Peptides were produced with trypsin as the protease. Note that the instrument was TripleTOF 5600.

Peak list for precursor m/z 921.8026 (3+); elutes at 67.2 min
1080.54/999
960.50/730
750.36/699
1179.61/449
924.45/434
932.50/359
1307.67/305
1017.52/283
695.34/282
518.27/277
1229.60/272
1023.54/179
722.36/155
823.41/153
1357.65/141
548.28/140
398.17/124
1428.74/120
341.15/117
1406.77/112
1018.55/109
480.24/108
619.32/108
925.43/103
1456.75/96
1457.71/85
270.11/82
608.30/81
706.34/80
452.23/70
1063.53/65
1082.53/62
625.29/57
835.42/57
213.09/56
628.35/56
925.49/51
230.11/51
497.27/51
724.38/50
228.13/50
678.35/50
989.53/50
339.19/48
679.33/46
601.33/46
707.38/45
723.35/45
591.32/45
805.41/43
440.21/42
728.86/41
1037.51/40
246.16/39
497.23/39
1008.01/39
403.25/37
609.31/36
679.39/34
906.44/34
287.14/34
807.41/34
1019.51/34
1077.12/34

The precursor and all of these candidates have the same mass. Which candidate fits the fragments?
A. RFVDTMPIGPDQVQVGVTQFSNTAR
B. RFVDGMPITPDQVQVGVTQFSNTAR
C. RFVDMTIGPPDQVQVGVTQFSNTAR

Final answer: A, RFVDTMPIGPDQVQVGVTQFSNTAR. The b and y ions that match come to 20 for A, 18 for B and 18 for C.

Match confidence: secure
Assignments:
213.09	internal PD
228.13	internal QV
246.16	y2
270.11	internal GPD
341.15	internal PDQ
398.17	internal GPDQ
403.25	b3
480.24	internal PIGPD
518.27	b4
548.28	y5
591.32	a5
619.32	b5
679.33	b12++
695.34	y6
722.36	a6
728.86	b13++
750.36	b6
805.41	y7-H2O
823.41	y7
906.44	y8-H2O
924.45	y8
932.50	a8
960.50	b8
989.53	a9
1017.52	b9
1023.54	y9
1063.53	y10-NH3
1080.54	y10
1179.61	y11
1229.60	b11
1307.67	y12
1357.65	b12
1428.74	a13
1456.75	b13